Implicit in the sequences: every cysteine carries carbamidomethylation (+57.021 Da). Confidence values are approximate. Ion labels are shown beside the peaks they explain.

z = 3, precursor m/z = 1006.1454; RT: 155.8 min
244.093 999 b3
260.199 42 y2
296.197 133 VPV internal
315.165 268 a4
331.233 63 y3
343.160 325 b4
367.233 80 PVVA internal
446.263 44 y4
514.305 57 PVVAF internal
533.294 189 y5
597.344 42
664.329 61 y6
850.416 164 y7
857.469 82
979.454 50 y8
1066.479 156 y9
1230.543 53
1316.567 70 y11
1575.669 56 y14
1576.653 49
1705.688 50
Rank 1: DAGVPVVAFTELLEDGSSYSEWMSDAIK
Probability correct: 90%
Mods: none; Molecular formula: C134H202N30O47S; Theoretical neutral mass: 3015.4059 Da; Precursor mass error: +2.8 ppm; Intensity explained: 91%; Precursor neutral mass: 3015.414 Da; Residues whose order the peaks leave open: D1-G3, P5-E14, D15-S17, S18-Y19, I27-K28

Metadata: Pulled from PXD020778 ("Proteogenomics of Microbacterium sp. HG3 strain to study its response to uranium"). Source species: Microbacterium sp. Sample details: strain: HG3. The digest was prepared with trypsin. The experiment used Q Exactive HF as its mass spectrometer.